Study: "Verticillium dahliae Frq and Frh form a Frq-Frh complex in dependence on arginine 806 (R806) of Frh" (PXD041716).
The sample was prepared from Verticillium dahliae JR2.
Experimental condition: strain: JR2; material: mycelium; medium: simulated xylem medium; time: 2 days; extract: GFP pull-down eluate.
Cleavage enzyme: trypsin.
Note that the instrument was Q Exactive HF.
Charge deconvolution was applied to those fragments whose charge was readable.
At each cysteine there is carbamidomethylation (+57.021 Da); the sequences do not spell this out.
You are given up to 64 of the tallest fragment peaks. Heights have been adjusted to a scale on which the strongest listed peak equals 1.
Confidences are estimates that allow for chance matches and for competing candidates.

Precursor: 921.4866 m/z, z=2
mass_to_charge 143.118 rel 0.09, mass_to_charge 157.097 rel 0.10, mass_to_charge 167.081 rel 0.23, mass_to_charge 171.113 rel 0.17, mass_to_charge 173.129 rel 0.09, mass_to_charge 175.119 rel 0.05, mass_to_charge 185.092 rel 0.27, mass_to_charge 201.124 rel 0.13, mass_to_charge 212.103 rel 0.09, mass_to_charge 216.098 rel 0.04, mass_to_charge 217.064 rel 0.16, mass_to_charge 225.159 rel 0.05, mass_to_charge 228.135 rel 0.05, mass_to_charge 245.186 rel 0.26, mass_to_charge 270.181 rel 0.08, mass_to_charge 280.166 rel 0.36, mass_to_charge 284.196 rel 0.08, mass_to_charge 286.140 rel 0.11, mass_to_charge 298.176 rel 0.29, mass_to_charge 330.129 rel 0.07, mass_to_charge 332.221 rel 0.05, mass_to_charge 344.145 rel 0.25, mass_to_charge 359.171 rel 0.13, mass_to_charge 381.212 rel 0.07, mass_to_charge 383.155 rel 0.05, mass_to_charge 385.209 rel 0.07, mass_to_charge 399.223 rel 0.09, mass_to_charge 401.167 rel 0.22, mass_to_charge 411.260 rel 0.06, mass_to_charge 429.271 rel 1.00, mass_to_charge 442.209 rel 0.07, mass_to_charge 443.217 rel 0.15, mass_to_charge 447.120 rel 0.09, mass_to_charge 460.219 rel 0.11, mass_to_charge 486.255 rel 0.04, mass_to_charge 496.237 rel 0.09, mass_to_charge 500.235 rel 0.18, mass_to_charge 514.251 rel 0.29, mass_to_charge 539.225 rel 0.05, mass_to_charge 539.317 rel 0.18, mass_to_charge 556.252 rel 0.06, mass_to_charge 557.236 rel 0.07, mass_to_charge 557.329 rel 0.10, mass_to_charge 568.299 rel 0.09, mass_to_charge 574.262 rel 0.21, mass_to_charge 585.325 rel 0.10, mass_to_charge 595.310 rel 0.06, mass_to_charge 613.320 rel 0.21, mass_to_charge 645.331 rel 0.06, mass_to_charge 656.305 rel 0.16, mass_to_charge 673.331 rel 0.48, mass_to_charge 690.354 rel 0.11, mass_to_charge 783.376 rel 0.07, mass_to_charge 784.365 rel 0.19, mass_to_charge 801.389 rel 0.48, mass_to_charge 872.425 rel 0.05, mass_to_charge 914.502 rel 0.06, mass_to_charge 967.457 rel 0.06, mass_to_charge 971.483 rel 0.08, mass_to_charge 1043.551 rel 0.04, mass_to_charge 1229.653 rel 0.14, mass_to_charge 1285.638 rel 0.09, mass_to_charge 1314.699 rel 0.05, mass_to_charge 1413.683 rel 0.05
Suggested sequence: AVLDDVPNFTNVQPSLL (near certain, 99%)
Modified residues: none | Monoisotopic mass: 1840.9571 Da | Cleavages seen: 10 of 16 | Observed mass: 1840.959 Da | Termini: one end was not made by the enzyme
Assignments: [(245.186, "y2"), (332.221, "y3"), (429.271, "y4"), (557.329, "y5"), (1229.653, "y11"), (171.113, "b2"), (284.196, "b3"), (399.223, "b4"), (514.251, "b5"), (613.320, "b6"), (971.483, "b9"), (1285.638, "b12"), (411.260, "y4-18"), (539.317, "y5-18"), (381.212, "b4-18"), (496.237, "b5-18"), (595.310, "b6-18"), (143.118, "a2"), (486.255, "a5"), (585.325, "a6"), (280.166, "int PSL-18"), (298.176, "int PSL"), (330.129, "int DDV"), (344.145, "int LDD"), (359.171, "int PNF"), (443.217, "int VLDD"), (460.219, "int PNFT"), (574.262, "int PNFTN"), (673.331, "int PNFTNV")]